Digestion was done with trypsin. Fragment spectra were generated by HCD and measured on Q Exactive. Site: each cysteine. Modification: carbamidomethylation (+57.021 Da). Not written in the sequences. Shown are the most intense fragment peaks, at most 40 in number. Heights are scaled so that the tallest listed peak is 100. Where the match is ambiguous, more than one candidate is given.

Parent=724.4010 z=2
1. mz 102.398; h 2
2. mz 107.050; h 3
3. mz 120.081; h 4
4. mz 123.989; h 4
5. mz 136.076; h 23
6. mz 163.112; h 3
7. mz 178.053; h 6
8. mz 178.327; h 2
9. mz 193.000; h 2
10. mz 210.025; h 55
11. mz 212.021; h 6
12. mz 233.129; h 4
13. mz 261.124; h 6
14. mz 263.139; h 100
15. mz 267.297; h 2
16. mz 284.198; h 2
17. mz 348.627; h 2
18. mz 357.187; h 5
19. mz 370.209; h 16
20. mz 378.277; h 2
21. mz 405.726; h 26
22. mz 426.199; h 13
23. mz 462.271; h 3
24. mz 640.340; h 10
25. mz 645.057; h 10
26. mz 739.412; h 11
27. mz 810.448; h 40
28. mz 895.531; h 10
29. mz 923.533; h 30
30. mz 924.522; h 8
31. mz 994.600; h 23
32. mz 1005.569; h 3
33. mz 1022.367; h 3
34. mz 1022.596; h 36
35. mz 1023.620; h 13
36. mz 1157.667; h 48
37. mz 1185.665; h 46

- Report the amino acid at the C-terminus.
  Phenylalanine (F).

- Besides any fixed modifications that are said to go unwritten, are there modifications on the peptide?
  No, nothing to report.

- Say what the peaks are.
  {"F immonium": 120.081, "Y immonium": 136.076, "internal YP-28": 233.129, "internal YP": 261.124, "y2": 263.139, "internal VAI": 284.198, "b3": 357.187, "b7(2+)": 370.209, "b8(2+)": 405.726, "y3": 426.199, "b9(2+)": 462.271, "b6": 640.340, "b7": 739.412, "b8": 810.448, "a9": 895.531, "b9": 923.533, "a10": 994.600, "b10-17": 1005.569, "b10": 1022.596, "a11": 1157.667, "b11": 1185.665}

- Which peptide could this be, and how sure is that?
  RAEPSVVAIVYPF (confidence 99%)